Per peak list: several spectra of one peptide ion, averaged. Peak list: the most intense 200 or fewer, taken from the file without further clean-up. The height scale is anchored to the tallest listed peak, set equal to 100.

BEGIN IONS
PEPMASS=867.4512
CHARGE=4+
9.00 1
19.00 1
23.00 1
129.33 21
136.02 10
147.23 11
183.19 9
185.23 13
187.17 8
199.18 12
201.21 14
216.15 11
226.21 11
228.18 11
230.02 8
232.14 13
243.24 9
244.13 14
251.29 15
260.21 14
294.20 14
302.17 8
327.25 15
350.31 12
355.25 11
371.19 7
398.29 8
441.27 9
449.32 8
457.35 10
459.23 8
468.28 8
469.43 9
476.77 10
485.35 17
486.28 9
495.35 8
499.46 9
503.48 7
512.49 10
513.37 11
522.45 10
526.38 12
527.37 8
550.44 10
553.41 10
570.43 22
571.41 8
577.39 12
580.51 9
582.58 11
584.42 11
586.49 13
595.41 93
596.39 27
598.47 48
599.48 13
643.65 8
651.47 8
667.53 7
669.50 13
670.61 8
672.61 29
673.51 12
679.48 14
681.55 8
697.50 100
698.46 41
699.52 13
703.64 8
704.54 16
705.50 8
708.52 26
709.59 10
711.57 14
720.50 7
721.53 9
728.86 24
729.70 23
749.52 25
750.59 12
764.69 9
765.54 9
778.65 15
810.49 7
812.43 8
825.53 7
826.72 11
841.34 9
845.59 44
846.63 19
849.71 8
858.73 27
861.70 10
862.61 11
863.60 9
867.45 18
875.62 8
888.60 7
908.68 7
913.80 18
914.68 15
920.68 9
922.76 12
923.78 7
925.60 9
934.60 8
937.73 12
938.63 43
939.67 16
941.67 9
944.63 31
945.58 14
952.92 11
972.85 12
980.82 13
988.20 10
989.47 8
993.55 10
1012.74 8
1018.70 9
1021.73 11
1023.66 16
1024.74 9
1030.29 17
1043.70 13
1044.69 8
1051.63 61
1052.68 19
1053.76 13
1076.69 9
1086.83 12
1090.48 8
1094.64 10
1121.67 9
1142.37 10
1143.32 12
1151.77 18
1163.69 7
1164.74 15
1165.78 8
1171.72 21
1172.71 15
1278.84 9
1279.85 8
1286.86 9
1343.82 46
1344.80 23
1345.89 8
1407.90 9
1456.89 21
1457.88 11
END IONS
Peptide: FSLHLVPSGILNEN[Deamidated]TQC[Carbamidomethyl]VIGN[Deamidated]GAVVHLPGFFK, 55%; or FSLHLVPSGILN[Deamidated]ENTQC[Carbamidomethyl]VIGN[Deamidated]GAVVHLPGFFK, 25%; or FSLHLVPSGILNENTQ[Deamidated]C[Carbamidomethyl]VIGN[Deamidated]GAVVHLPGFFK, 15%
Peaks accounted for, taking the likeliest candidate:
147.23,y1
243.24,b4^2+
294.20,y2
441.27,y3
457.35,a4
468.28,b4-17
485.35,b4
526.38,b10^2+
570.43,a5
577.39,y5-18
595.41,y5
596.39,y5 M+1
598.47,b5
599.48,b5 M+1
669.50,a6
672.61,y13^2+
679.48,b6-18
697.50,b6
698.46,b6 M+1
704.54,b13^2+
708.52,y6
709.59,y6 M+1
778.65,y15^2+
845.59,y7
846.63,y7 M+1
858.73,y16^2+
922.76,y17^2+
938.63,b9
939.67,b9 M+1
944.63,y8
945.58,y8 M+1
1023.66,a10
1043.70,y9
1044.69,y9 M+1
1051.63,b10
1052.68,b10 M+1
1164.74,b11
1165.78,b11 M+1
1171.72,y11
1172.71,y11 M+1
1278.84,b12
1279.85,b12 M+1
1286.86,y12
1343.82,y13
1344.80,y13 M+1
1407.90,b13
1456.89,y14
1457.88,y14 M+1

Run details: Source organism: Zea mays. Fragmentation technique: HCD. Fragments were measured at unit resolution, so match them within 0.5 m/z.